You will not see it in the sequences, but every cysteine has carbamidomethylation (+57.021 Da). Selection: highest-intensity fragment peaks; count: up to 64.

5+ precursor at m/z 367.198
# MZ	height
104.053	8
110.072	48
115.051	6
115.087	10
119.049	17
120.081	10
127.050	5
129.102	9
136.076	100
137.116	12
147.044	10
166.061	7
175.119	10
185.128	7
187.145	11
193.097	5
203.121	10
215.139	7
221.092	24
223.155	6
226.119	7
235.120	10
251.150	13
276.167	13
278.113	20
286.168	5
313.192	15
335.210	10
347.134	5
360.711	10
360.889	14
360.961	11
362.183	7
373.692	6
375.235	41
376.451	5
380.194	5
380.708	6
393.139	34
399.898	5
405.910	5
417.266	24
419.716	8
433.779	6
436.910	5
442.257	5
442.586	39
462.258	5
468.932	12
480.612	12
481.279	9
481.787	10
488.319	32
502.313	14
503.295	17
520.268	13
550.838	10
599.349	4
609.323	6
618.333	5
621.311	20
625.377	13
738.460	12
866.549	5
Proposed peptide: YGGDPQNPHKLHIVTR
Confidence: firm
Modifications: none
Elemental formula: C81H126N26O23
Share of listed intensity explained: 55%
Protein: Large ribosomal subunit protein uL30m (MRPL30, Q8TCC3)
Location: 56-71
Order taken from the database: Y1-G2, P5-N7
Assignments:
175.12 y(1)
276.17 y(2)
375.24 y(3)
488.32 y(4)
625.38 y(5)
313.19 y(5)++
738.46 y(6)
866.55 y(7)
433.78 y(7)++
502.31 y(8)++
335.21 y(8)+++
550.84 y(9)++
480.61 y(12)+++
221.09 b(2)
278.11 b(3)
393.14 b(4)
599.35 y(10)-NH3++
193.10 a(2)
115.05 int. GG
223.16 int. LH-CO
226.12 int. PQ
235.12 int. PH
251.15 int. LH
110.07 immonium H
136.08 immonium Y

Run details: Sample from Homo sapiens. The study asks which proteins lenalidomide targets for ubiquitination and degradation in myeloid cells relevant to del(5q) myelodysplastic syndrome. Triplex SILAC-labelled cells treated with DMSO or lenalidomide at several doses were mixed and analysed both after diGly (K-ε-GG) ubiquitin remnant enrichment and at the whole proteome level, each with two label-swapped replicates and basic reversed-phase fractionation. Conditions of this sample: extract: whole proteome; method: triplex SILAC (light/medium/heavy), basic reversed-phase fractionation, Q Exactive; silac mix: light DMSO, medium lenalidomide 1 uM, heavy lenalidomide 10 uM; fraction: 02. The protease here was trypsin. Fragmentation by HCD.